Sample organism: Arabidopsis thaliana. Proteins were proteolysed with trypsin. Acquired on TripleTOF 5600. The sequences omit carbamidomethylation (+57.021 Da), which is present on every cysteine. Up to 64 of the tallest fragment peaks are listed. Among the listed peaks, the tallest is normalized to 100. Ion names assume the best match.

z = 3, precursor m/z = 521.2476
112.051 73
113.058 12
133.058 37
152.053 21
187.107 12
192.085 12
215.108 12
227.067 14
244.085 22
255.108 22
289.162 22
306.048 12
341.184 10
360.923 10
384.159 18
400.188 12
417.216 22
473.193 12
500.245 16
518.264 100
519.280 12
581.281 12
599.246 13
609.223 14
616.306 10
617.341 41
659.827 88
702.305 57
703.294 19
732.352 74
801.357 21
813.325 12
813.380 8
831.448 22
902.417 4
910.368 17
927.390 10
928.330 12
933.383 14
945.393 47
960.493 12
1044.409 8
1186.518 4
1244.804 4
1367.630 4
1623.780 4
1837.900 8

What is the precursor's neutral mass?
1560.721 Da, which is the difference m/z − 1.00728 multiplied by 3.

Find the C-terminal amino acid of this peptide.
R = arginine.

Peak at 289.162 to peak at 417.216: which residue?
The gap comes to 128.054. The residue that fits is glutamine (Q), residue mass 128.059.

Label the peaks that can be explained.
518.26 → y4
659.83 → y11(2+)
732.35 → y6
945.39 → b8
617.34 → y5
417.22 → y3
289.16 → y2
831.45 → y7
500.25 → int DREV
227.07 → b2-17
400.19 → y3-17
813.33 → b7-17
473.19 → b8(2+)
960.49 → y8
616.31 → y10(2+)
927.39 → b8-18

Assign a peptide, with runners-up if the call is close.
DQSDREVDVTQNR (prob. 99%)

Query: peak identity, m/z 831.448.
m/z 831.448 = y7; the last 7 residues (VDVTQNR), charge 1+.